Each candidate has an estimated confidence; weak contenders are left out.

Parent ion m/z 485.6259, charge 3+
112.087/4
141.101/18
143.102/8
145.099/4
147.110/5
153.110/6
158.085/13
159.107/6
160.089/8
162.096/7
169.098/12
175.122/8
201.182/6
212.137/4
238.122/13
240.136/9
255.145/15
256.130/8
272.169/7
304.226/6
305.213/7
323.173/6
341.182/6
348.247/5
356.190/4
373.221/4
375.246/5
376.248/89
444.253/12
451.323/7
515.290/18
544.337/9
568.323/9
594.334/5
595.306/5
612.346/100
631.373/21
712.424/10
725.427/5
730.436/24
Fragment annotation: 175.122 y1; 272.169 y2; 373.221 y3; 444.253 y4; 515.290 y5; 612.346 y6; 725.427 y7; 376.248 b1; 544.337 b3; 631.373 b4; 730.436 b5; 255.145 y2-NH3; 356.190 y3-NH3; 594.334 y6-H2O; 712.424 b5-H2O; 141.101 internal-PA-CO; 169.098 internal-PA; 256.130 internal-PAS; 341.182 internal-PAAT; 112.087 Imm-R-NH3; 305.213 intact tag
Proposed peptide: [iTRAQ8plex]-APASVLPAATPR
Conf.: confident
Modified residues: an iTRAQ 8-plex tag on the N-terminus; Chemical formula: C58[13C]7H111N18[15N]O18; Monoisotopic mass: 1453.8560 Da; Share of listed intensity explained: 75%; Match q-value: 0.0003; From protein: cAMP-dependent protein kinase type II-alpha regulatory subunit (PRKAR2A, P13861); Organism: Homo sapiens

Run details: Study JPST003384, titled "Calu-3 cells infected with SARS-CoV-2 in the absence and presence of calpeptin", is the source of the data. The origin of the sample is Homo sapiens. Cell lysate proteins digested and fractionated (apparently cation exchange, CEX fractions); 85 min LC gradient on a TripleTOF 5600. Sample conditions: strain: Calu-3; material: cells. Peptides were generated by digestion with trypsin. Instrument | TripleTOF 5600.